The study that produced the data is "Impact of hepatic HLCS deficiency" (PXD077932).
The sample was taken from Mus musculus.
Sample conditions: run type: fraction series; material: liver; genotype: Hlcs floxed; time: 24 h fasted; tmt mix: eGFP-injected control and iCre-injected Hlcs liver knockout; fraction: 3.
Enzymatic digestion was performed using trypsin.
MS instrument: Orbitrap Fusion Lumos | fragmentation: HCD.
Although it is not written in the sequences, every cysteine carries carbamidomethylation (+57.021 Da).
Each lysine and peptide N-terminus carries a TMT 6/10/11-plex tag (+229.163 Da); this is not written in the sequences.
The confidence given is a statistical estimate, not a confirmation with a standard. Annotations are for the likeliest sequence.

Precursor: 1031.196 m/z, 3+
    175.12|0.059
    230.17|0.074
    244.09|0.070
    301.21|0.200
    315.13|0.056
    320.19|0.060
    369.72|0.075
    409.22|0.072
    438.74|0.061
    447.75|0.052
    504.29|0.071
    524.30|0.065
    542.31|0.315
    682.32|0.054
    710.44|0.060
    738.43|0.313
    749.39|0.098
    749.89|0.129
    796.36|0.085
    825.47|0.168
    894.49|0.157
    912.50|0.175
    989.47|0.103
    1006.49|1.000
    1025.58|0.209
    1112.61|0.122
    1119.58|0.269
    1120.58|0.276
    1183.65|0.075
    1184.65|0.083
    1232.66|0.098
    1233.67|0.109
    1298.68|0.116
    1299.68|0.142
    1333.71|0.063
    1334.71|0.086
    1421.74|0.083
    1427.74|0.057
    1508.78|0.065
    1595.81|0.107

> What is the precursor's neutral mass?
3090.566 Da; that is (m/z − 1.00728) times 3.

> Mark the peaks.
{"y1": 175.12, "y3": 409.22, "y6": 682.32, "y7": 796.36, "y9": 1006.49, "y10": 1119.58, "y11": 1232.66, "y12": 1333.71, "b1": 301.21, "b4": 542.31, "b6": 738.43, "b7": 825.47, "b8": 912.50, "b9": 1025.58, "b10": 1112.61, "b11": 1183.65, "b12": 1298.68, "y9-NH3": 989.47, "b4-H2O": 524.30, "b8-H2O": 894.49, "a6": 710.44, "int. DQ": 244.09, "int. ADQ": 315.13, "tag ion": 230.17, "y10 M+1": 1120.58, "b11 M+1": 1184.65, "y11 M+1": 1233.67, "b12 M+1": 1299.68, "y12 M+1": 1334.71}

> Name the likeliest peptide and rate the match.
APGSPVSSLSADQASSSTLLPLNSGEFSR
P(correct): 99%

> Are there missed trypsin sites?
No.

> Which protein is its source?
Tether containing UBX domain for GLUT4 (Aspscr1, Q8VBT9), residues 190 to 218.

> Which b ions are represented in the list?
b1, b4, b6, b7, b8, b9, b10, b11 and b12.

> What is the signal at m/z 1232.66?
The ion y11 gives the peak at m/z 1232.66; it corresponds to the last 11 residues (LLPLNSGEFSR), charge 1+.